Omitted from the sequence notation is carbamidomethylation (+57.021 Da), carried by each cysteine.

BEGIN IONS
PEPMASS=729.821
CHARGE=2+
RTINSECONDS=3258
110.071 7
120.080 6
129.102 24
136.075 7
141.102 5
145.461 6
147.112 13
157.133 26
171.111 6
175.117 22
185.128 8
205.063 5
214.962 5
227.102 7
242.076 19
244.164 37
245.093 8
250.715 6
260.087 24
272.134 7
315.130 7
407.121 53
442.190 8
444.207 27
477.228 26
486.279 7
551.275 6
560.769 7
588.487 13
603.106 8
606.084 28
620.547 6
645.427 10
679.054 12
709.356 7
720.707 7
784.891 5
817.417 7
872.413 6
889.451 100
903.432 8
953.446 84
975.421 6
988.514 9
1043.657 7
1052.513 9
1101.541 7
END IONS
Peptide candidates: {"DSGM(ox)VPM(ox)TGFTQR": "90%"}
PTMs: oxidation on M4 and oxidation on M7
Formula: C59H95N17O22S2
From protein: Muskelin (Mkln1, O89050)
Species: Mus musculus
Measured neutral mass: 1457.627 Da
Matched peaks: 120.080 immonium F, 175.117 y1+, 242.076 b3-H2O+, 260.087 b3+, 407.121 b4+, 442.190 b5-CH4SO+, 477.228 y8++, 709.356 y6+, 889.451 y8-CH4SO+, 953.446 y8+, 988.514 y9-CH4SO+, 1052.513 y9+

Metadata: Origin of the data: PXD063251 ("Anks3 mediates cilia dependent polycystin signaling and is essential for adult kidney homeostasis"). The sample originates from Mus musculus. The study asks how Anks3 mediates cilia-dependent polycystin signaling in the kidney. Anks3 was immunoprecipitated from primary kidney cell cultures of an inducible Pkd1 conditional mouse line, with (Pkd1 knockout) or without (wild type) in vitro doxycycline induction, three mice each. The Anks3 interactors and phosphorylation changes were compared by label-free proteomics. Sample details: strain: Pkd1 flox/flox; Pax8rtTA; TetOCre; material: primary kidney cell culture; extract: anti-Anks3 immunoprecipitate, 75 kDa gel band. Proteins were subjected to digestion with trypsin. Data acquired on Q Exactive Plus.